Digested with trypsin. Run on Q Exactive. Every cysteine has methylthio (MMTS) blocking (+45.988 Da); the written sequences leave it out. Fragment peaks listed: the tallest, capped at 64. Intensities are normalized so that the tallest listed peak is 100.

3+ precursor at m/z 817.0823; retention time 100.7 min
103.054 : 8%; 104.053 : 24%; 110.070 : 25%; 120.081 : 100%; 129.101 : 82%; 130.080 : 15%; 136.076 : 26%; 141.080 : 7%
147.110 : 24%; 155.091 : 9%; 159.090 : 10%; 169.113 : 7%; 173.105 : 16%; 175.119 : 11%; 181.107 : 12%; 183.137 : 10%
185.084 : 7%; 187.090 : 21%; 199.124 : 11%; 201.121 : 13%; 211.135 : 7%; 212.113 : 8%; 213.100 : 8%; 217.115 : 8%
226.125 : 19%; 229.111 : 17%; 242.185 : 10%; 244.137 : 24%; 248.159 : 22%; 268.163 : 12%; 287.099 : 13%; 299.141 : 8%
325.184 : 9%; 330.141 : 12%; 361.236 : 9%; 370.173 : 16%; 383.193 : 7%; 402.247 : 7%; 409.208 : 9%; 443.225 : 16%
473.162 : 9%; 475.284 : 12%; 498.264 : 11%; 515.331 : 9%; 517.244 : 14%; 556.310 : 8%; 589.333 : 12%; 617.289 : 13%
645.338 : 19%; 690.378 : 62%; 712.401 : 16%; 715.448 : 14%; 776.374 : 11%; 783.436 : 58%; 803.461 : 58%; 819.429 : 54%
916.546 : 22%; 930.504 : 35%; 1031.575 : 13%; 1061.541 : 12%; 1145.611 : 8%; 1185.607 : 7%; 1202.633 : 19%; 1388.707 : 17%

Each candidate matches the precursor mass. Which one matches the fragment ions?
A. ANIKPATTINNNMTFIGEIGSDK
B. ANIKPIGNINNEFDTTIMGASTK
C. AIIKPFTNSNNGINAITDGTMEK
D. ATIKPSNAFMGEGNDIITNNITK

D = ATIKPSNAFMGEGNDIITNNITK.

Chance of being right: 99%
Explained peaks:
imm M 104.053
imm F 120.081
y1-H2O 129.101
y1 147.110
b4-NH3 2+ 199.124
internal IK 242.185
y2 248.159
b3-H2O 268.163
internal GND 287.099
internal TNN 330.141
internal PSNA 370.173
internal ITNN 443.225
y4 475.284
internal PSNAF 517.244
y5 589.333
y6 690.378
b7 712.401
b8 783.436
y7 803.461
y8 916.546
b9 930.504
y9 1031.575
b10 1061.541
y10 1145.611
y11-NH3 1185.607
y11 1202.633
y13 1388.707